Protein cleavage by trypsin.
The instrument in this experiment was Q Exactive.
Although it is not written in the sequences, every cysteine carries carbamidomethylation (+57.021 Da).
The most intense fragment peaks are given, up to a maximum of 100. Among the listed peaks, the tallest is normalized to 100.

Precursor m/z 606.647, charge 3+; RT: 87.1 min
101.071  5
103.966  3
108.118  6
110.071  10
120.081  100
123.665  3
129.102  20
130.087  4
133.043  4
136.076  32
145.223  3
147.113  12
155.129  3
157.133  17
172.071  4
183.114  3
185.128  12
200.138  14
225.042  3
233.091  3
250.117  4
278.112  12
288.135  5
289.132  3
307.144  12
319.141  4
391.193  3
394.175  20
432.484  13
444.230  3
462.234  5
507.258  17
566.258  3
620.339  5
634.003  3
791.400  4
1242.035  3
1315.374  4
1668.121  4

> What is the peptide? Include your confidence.
ALYNIFSAFGNILSCK - confident

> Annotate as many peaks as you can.
120.08 = imm. F; 136.08 = imm. Y; 394.18 = y3; 129.10 = y1-H2O; 157.13 = a2; 507.26 = y4; 147.11 = y1; 307.14 = y2; 278.11 = internal-YN; 185.13 = b2; 462.23 = b4; 620.34 = y5; 791.40 = y7; 133.04 = imm. C(cam); 319.14 = internal-FGN; 130.09 = y1-NH3; 172.07 = internal-GN; 250.12 = internal-YN-CO; 289.13 = y2-H2O; 444.23 = b4-H2O

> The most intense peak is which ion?
At m/z 120.081: imm. F, corresponding to the immonium ion of phenylalanine.

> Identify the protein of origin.
Poly(A) binding protein, cytoplasmic 1-like 2A (Pabpc1l2a, A0ABA7IW68), residues 134 to 149.

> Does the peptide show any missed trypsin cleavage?
None present.